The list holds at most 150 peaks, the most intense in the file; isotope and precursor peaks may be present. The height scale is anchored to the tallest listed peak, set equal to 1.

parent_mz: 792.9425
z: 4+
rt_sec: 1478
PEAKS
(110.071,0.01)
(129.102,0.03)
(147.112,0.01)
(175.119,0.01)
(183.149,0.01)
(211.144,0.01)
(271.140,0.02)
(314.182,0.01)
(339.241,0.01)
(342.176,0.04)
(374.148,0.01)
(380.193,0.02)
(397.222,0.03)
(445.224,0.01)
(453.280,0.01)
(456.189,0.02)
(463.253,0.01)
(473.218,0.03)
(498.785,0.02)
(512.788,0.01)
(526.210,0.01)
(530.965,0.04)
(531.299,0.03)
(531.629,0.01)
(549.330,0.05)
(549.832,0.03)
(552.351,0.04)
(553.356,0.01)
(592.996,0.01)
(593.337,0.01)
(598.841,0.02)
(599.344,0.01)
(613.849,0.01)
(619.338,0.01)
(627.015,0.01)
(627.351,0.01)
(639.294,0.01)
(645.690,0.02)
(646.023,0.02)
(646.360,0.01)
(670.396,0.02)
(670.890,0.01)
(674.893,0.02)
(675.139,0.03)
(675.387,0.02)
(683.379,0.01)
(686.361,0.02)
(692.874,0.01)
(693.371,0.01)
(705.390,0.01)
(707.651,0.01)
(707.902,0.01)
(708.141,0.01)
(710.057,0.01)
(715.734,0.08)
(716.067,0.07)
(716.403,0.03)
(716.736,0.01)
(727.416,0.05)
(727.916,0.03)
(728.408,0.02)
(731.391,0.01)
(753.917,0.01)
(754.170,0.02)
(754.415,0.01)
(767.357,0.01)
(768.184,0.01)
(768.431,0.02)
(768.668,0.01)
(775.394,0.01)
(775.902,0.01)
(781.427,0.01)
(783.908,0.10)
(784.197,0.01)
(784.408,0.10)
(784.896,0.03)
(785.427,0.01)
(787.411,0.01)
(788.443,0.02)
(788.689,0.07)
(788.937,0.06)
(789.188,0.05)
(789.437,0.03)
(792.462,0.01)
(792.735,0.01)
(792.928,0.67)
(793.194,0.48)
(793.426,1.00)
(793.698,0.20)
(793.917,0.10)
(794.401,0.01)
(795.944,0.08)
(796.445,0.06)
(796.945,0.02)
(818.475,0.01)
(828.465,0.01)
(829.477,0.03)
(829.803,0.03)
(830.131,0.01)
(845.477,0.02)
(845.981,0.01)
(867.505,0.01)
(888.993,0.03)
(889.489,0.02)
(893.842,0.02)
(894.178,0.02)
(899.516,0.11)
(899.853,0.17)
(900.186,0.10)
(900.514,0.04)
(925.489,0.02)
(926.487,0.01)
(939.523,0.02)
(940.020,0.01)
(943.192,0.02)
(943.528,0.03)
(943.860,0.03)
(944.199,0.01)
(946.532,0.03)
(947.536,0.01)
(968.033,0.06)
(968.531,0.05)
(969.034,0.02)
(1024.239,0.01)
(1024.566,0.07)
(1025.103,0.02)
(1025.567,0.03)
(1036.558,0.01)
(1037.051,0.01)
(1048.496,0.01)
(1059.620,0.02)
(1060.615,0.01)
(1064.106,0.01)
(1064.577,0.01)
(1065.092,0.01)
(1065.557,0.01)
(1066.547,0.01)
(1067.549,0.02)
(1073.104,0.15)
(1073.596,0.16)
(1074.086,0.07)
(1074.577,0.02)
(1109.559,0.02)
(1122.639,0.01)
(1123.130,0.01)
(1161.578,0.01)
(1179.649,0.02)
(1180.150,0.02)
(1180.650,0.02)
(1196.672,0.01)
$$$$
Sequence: VGNAMPLKNVPLGTSVHNIEIRPGSGGKVAR [high, 99%]
Mods: none
Chemical formula: C137H234N44O40S
Calculated monoisotopic mass: 3167.7350 Da
Share of listed intensity explained: 43%
Bonds covered: 20 of 30
Source protein: Large ribosomal subunit protein uL2 (rplB, B2UMT7)
Residues whose order the peaks leave open: V1-G2, P6-L7, I21-R22, P23-A30
Marked peaks: y26 3+ isotope (899.853); y21 2+ isotope (1073.596); y21 2+ (1073.104); y26 3+ (899.516); y26 3+ 2nd isotope (900.186); y15 2+ (795.944); y21 3+ (715.734); b10 (1024.566); y21 3+ isotope (716.067); p-NH3 4+ (788.689); y19 2+ (968.033); y15 2+ isotope (796.445); p-NH3 4+ isotope (788.937); y14 2+ (727.416); y19 2+ isotope (968.531); y11 2+ (549.330); p-NH3 4+ 2nd isotope (789.188); y26 3+ 3rd isotope (900.514); internal PLKNV (552.351); y15 3+ (530.965); b4 (342.176); y21 3+ 2nd isotope (716.403); b8-H2O 2+ (397.222); y14 2+ isotope (727.916); b10 isotope (1025.567); b5 (473.218); y27 3+ isotope (943.528); y17 2+ (888.993); y15 3+ isotope (531.299); a2 (129.102); y27 3+ 2nd isotope (943.860); y24 3+ (829.477); p-NH3 4+ 3rd isotope (789.437); y11 2+ isotope (549.832); y13 2+ (670.396); y19 2+ 2nd isotope (969.034); y17 2+ isotope (889.489); y23 2+ isotope (1180.150); y23 2+ (1179.649); y15 2+ 2nd isotope (796.945); y16 2+ (845.477); b9 (925.489); b3 (271.140); y27 3+ (943.192); y19 3+ (645.690); p-H2O 4+ (788.443); b5-NH3 (456.189); y18 2+ (939.523); y29 4+ isotope (754.170); y23 2+ 2nd isotope (1180.650); y19 3+ isotope (646.023); y21-NH3 2+ (1064.577); internal PLK (339.241); y18 2+ isotope (940.020); immonium H (110.071); y16 2+ isotope (845.981); y29 4+ 2nd isotope (754.415); y1 (175.119); y12 2+ (613.849); y9 (828.465); a4 (314.182); internal GNAM (374.148); internal PL-CO (183.149); y22 2+ (1122.639); b20 2+ isotope (1037.051); b20 2+ (1036.558); y19 3+ 2nd isotope (646.360); y15 3+ 2nd isotope (531.629); b9 2+ (463.253); y20 3+ (683.379); y17 3+ (592.996); y29 4+ (753.917); y27 3+ 3rd isotope (944.199); y21 3+ 3rd isotope (716.736); a5 (445.224); internal PL (211.144); b10 2+ (512.788); internal PLKN (453.280); y21-H2O 2+ (1064.106); b9 isotope (926.487); internal PLKNV isotope (553.356); b16-NH3 2+ (781.427); b15-H2O 2+ (731.391)

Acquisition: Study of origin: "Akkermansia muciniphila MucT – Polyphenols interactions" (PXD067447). Taxonomy: Akkermansia muciniphila ATCC BAA-835. Sample conditions: strain: MucT (ATCC BAA-835); material: cells; medium: basal medium; treatment: vehicle control; time: 21 h. The peptides result from digestion with trypsin. Instrument: Orbitrap Exploris 480, HCD.